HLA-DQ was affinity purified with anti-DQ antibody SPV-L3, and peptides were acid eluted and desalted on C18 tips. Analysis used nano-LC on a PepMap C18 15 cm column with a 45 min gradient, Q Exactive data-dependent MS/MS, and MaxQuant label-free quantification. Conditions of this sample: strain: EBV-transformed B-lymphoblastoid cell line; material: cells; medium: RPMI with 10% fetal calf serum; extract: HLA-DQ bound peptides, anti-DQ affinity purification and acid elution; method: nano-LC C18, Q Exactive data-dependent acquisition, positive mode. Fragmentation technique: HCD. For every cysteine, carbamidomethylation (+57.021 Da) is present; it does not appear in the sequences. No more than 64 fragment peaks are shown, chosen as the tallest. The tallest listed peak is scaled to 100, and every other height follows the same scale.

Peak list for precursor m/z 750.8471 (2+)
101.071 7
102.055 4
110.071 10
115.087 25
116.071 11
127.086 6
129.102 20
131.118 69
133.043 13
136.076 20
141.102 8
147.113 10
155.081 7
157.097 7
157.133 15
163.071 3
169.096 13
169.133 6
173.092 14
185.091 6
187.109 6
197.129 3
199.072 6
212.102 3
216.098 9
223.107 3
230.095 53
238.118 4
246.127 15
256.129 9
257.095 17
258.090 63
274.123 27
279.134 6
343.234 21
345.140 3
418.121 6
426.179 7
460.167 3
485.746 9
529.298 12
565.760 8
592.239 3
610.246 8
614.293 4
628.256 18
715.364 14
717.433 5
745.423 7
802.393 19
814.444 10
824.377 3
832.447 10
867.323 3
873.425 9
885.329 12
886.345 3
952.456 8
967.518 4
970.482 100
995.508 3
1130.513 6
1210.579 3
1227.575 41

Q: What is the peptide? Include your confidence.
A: LCPCPASGEGEPVK
Estimated probability: 0.99
Other possibilities: none

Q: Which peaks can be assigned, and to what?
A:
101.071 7 ?
102.055 4 imm. E
110.071 10 ?
115.087 25 ?
116.071 11 ?
127.086 6 ?
129.102 20 y(1)-H2O
131.118 69 ?
133.043 13 imm. C(cam)
136.076 20 ?
141.102 8 ?
147.113 10 y(1)
155.081 7 ?
157.097 7 ?
157.133 15 ?
163.071 3 ?
169.096 13 ?
169.133 6 ?
173.092 14 ?
185.091 6 ?
187.109 6 ?
197.129 3 ?
199.072 6 ?
212.102 3 ?
216.098 9 int. ASG
223.107 3 ?
230.095 53 ?
238.118 4 int. PAS-H2O
246.127 15 a(2)
256.129 9 int. PAS
257.095 17 ?
258.090 63 ?
274.123 27 b(2)
279.134 6 ?
343.234 21 y(3)
345.140 3 int. ASGE
418.121 6 int. CPC
426.179 7 int. PCPA
460.167 3 ?
485.746 9 y(10) 2+
529.298 12 y(5)
565.760 8 y(11) 2+
592.239 3 ?
610.246 8 b(5)-H2O
614.293 4 y(12) 2+
628.256 18 b(5)
715.364 14 y(7)
717.433 5 ?
745.423 7 ?
802.393 19 y(8)
814.444 10 ?
824.377 3 ?
832.447 10 ?
867.323 3 ?
873.425 9 y(9)
885.329 12 ?
886.345 3 ?
952.456 8 ?
967.518 4 ?
970.482 100 y(10)
995.508 3 ?
1130.513 6 y(11)
1210.579 3 ?
1227.575 41 y(12)

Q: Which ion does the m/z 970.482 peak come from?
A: m/z: 970.482 | Ion: y(10) | Description: the last 10 residues (PASGEGEPVK), charge 1+

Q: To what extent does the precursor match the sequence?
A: Calculation gives m/z 750.8447, hence an error of +3.2 ppm.